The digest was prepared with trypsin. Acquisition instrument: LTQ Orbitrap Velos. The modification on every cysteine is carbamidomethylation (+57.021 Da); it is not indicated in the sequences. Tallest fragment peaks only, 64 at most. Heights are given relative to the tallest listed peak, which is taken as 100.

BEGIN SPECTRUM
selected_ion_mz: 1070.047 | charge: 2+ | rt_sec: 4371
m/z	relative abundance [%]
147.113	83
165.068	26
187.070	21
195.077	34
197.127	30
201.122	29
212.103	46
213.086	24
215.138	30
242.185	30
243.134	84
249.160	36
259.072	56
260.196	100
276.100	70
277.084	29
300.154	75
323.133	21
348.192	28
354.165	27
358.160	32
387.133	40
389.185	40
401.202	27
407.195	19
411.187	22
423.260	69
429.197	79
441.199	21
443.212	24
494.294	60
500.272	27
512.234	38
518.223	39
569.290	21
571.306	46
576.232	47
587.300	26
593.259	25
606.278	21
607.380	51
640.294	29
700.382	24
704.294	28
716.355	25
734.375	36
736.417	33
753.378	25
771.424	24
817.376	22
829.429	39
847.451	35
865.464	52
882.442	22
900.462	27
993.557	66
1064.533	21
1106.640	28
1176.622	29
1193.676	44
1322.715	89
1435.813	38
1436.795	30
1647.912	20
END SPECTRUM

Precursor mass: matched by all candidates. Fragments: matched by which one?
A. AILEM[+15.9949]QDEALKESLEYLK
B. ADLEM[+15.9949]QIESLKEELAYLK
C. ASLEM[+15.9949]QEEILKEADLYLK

Option B, ADLEM[+15.9949]QIESLKEELAYLK. Tally of matched b and y ions: 6 for A, 18 for B and 4 for C.

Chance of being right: 99%
Fragment annotation:
147.113 y1
187.070 b2
201.122 internal-SL
215.138 internal-LE-CO
242.185 y2-H2O
243.134 internal-LE
260.196 y2
276.100 internal-M[+15.9949]Q
277.084 internal-EM[+15.9949]
300.154 b3
348.192 internal-LAY
358.160 internal-DLE
389.185 internal-M[+15.9949]QI
401.202 a4
411.187 b4-H2O
423.260 y3
429.197 b4
443.212 internal-EELA
494.294 y4
500.272 internal-LKEE
512.234 b5-CH4SO
518.223 internal-LEM[+15.9949]Q
576.232 b5
607.380 y5
640.294 b6-CH4SO
704.294 b6
736.417 y6
753.378 b7-CH4SO
817.376 b7
847.451 y7-H2O
865.464 y7
993.557 y8
1106.640 y9
1193.676 y10
1322.715 y11
1435.813 y12